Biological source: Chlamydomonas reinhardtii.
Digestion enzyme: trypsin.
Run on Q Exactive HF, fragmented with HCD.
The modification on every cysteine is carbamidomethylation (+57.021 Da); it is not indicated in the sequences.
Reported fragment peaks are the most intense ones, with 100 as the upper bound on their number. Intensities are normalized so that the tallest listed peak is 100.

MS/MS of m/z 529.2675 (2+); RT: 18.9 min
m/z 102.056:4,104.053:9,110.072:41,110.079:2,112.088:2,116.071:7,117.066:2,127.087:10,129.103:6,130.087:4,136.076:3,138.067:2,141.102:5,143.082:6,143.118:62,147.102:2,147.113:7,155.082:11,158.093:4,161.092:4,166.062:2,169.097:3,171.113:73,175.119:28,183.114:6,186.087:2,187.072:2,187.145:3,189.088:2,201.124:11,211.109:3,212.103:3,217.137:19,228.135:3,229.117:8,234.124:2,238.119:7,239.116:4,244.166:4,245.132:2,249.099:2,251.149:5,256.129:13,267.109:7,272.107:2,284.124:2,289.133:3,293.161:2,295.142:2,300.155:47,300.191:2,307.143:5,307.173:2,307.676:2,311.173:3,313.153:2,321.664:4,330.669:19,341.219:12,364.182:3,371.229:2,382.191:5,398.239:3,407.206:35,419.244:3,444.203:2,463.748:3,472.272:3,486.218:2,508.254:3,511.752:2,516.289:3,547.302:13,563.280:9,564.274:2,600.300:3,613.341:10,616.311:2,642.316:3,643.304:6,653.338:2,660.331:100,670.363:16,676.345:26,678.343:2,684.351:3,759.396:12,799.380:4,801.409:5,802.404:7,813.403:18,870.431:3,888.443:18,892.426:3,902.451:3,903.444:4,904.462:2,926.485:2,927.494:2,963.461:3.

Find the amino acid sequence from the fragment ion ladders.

The neutral mass of the precursor (m/z 529.2675, 2+) is 1056.520 Da.

Starting from water plus a proton (19.018), the y series reads from the C-terminus:
y1 175.119: +156.101 = R
y3 419.244: +244.125 = a gap that fits F + P, or L/I + M (order open)
y4 547.302: +128.058 = Q
y5 676.345: +129.043 = E
y6 813.403: +137.058 = H
y7 926.485: +113.082 = L/I
How far from the last y ion to MH+? 131.04 = M

The b series goes from the N-terminus, and its starting value is a proton (1.007):
b2 245.132: +244.125 = a gap that fits F + P, or L/I + M (order open)
b3 382.191: +137.059 = H

From these steps alone: MLHEQ{244.125}R. L = Leu or Ile.

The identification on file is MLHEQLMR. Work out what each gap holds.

244.125: LM, 244.125 by calculation
Total: 1056.521 Da calculated, 1056.520 Da from the precursor.

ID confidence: 0.99
Ions assigned: 175.119 = y1+ | 419.244 = y3+ | 547.302 = y4+ | 676.345 = y5+ | 813.403 = y6+ | 407.206 = y6++ | 926.485 = y7+ | 463.748 = y7++ | 245.132 = b2+ | 382.191 = b3+ | 158.093 = y1-NH3+ | 289.133 = y2-NH3+ | 364.182 = b3-H2O+ | 217.137 = a2+ | 508.254 = LHEQ internal | 102.056 = E immonium | 104.053 = M immonium | 110.072 = H immonium | 112.088 = R-NH3 immonium | 927.494 = y7+ isotope
Likely interfering peptide: AVEVPGTTER (2+), giving 171.113 = b2+ | 300.155 = b3+ | 563.280 = y5+ | 660.331 = y6+ | 759.396 = y7+ | 888.443 = y8+